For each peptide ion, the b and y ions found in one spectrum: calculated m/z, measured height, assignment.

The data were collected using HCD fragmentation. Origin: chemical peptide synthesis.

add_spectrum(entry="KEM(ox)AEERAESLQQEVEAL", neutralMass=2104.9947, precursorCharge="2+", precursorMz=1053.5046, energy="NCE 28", moz=[132.102, 203.139, 258.145, 332.182, 605.260, 645.803, 688.351, 709.833, 773.862, 816.410, 838.383, 887.917, 952.439, 961.441, 987.957, 1090.483, 1177.515, 1290.599, 1418.658], i=[6, 3, 3, 3, 3, 3, 6, 18, 32, 6, 100, 85, 100, 3, 65, 9, 3, 9, 6], annotation=["y1", "y2", "b2", "y3", "b5", "b11^2", "y6", "b12^2", "b13^2", "y7", "b14^2", "b15^2", "b16^2", "b8", "b17^2", "b9", "b10", "b11", "b12"])

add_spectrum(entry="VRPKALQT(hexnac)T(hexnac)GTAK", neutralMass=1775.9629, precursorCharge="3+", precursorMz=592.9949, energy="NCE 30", moz=[147.113, 218.150, 256.177, 319.198, 376.219, 481.325, 552.362, 665.446, 793.504], i=[29, 36, 100, 16, 25, 10, 19, 18, 27], annotation=["y1", "y2", "b2", "y3", "y4", "b4", "b5", "b6", "b7"])

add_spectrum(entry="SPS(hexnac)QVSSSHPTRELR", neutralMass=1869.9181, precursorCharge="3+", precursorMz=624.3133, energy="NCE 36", moz=[175.119, 185.092, 288.203, 541.789, 585.305, 634.839, 698.868, 771.447, 843.924], i=[70, 57, 100, 19, 76, 57, 45, 15, 41], annotation=["y1", "b2", "y2", "y9^2", "y10^2", "y11^2", "y12^2", "y6", "y13^2"])

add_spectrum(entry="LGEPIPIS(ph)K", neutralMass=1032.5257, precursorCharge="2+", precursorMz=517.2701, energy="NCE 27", moz=[147.113, 171.113, 300.155, 314.111, 367.696, 397.208, 432.217, 510.292, 524.248, 734.385, 863.427, 920.449], i=[4, 63, 70, 7, 13, 9, 3, 20, 73, 100, 4, 24], annotation=["y1", "b2", "b3", "y2", "y6^2", "b4", "y7^2", "b5", "y4", "y6", "y7", "y8"])

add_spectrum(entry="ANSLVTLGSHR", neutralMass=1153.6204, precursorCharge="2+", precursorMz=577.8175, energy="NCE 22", moz=[175.119, 186.087, 273.119, 312.178, 385.219, 386.203, 399.210, 441.761, 456.231, 485.272, 542.299, 569.315, 586.320, 670.363, 699.404, 756.425, 769.432, 882.516, 969.548, 980.516], i=[6, 14, 19, 5, 2, 21, 11, 9, 48, 60, 10, 100, 6, 92, 5, 2, 59, 10, 13, 3], annotation=["y1", "b2", "b3", "y2", "y7^2", "b4", "y3", "y8^2", "y4", "b5", "y10^2", "y5", "b6", "y6", "b7", "b8", "y7", "y8", "y9", "b10"])